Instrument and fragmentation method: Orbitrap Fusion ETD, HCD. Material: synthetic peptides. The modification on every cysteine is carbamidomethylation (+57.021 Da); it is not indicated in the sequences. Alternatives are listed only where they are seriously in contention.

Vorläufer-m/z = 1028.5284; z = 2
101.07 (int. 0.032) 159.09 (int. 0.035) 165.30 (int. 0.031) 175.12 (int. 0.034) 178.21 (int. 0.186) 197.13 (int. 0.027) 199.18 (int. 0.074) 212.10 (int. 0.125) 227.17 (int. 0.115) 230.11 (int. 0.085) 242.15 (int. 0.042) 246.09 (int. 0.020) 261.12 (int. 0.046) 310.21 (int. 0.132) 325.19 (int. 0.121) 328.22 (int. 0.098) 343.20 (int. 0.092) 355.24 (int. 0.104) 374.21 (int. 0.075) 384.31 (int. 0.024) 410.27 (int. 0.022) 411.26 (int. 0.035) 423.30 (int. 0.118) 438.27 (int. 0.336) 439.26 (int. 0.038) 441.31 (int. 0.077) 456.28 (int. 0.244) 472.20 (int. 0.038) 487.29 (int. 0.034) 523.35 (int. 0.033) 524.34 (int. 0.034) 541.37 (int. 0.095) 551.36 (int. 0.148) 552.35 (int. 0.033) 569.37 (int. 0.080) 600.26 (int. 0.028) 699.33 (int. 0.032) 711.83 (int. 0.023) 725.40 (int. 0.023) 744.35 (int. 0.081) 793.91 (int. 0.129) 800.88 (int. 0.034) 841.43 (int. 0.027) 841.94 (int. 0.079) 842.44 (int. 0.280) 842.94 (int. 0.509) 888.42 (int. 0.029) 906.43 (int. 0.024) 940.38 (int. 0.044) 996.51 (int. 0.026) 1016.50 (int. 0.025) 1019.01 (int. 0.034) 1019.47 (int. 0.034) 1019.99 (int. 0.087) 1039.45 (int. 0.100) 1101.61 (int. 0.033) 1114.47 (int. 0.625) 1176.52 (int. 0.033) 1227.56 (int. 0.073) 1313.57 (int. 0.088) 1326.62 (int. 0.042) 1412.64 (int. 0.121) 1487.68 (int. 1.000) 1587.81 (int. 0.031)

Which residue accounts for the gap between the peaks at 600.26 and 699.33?
A difference of 99.07 is observed; it matches valine (V), residue mass 99.07.

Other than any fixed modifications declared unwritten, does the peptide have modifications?
Negative.

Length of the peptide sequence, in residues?
Residue count: 18.

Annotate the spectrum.
mz,ion
101.07,immonium Q
199.18,a2+
212.10,internal-QT-H2O
227.17,b2+
230.11,internal-QT
242.15,internal-LQ
261.12,internal-PY
325.19,internal-LQT-H2O
343.20,internal-LQT
355.24,b3+
374.21,internal-LPY
438.27,b4-H2O+
439.26,b4-NH3+
456.28,b4+
472.20,y4+
487.29,internal-LPYL
541.37,a5+
551.36,b5-H2O+
552.35,b5-NH3+
569.37,b5+
600.26,y5+
699.33,y6+
744.35,y13++
800.88,y14++
906.43,y16-H2O++
1019.99,prec-NH3++
1114.47,y10+
1227.56,y11+
1487.68,y13+

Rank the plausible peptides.
  LLQTLPYLPSCAVQCHVG (prob. 0.90)